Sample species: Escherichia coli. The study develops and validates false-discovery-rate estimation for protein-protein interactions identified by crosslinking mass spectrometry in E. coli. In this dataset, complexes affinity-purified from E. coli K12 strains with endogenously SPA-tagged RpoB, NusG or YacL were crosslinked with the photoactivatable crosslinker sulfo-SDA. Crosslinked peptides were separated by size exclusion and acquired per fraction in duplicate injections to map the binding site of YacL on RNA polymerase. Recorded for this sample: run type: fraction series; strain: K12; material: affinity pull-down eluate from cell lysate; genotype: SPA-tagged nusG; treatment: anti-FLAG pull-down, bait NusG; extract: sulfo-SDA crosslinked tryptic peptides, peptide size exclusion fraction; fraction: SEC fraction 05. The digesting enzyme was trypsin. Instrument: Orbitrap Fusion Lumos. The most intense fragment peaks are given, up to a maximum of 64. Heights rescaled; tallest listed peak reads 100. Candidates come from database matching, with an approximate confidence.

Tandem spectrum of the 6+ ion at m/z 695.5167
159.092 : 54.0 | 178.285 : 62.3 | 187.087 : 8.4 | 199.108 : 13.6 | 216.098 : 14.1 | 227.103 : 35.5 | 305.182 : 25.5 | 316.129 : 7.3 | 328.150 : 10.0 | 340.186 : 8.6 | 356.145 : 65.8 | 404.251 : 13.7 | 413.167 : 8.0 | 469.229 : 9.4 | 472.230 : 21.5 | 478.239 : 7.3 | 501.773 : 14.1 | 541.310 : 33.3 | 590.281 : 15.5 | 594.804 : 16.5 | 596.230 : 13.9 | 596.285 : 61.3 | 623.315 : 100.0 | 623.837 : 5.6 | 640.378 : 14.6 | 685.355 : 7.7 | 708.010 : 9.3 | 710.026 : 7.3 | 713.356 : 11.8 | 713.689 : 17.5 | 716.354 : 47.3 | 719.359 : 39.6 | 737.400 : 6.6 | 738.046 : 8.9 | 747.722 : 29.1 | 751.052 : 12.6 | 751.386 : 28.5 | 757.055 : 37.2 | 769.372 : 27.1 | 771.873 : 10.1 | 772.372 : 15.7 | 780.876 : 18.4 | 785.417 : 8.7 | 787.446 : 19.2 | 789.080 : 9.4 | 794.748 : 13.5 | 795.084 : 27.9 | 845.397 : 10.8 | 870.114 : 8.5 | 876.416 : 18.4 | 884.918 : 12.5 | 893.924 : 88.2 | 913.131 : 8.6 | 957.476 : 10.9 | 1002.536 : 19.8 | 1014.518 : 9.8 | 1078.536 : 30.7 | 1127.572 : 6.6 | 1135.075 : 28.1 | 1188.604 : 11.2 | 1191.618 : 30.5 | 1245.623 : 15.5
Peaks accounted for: 623.315 (y(12)^2+) | 893.924 (y(16)^2+) | 356.145 (internal PEE) | 596.285 (y(16)^3+) | 159.092 (imm(W)) | 716.354 (y(13)^2+) | 719.359 (b(19)^3+) | 757.055 (b(20)^3+) | 227.103 (internal PE) | 541.310 (y(5)) | 1078.536 (b(19)^2+) | 1191.618 (b(21)^2+) | 1135.075 (b(20)^2+) | 795.084 (b(21)^3+ isotope) | 769.372 (b(7)) | 305.182 (y(3)) | 1002.536 (y(9)) | 787.446 (y(7)) | 780.876 (y(14)^2+) | 594.804 (y(11)^2+) | 772.372 (y(14)-H2O^2+ isotope) | 1245.623 (y(12)) | 640.378 (y(6)) | 216.098 (internal SQ) | 501.773 (y(9)^2+) | 404.251 (y(4)) | 199.108 (internal PE-CO) | 794.748 (b(21)^3+) | 884.918 (y(16)-H2O^2+) | 1188.604 (y(11)) | 845.397 (y(15)^2+) | 771.873 (y(14)-H2O^2+) | 469.229 (internal LPEE) | 913.131 (b(24)^3+) | 340.186 (b(3)-NH3) | 870.114 (b(23)^3+) | 413.167 (internal PEAD) | 316.129 (internal EW)
Likeliest peptide: IDKPEADPDRVKNELSQYGILPEEWGGESQFVHVSAK
Certainty: highly likely
Precursor error: +0.4 ppm; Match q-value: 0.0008; Source protein: Translation initiation factor IF-2 (infB, P0A706); Observed mass: 4167.057 Da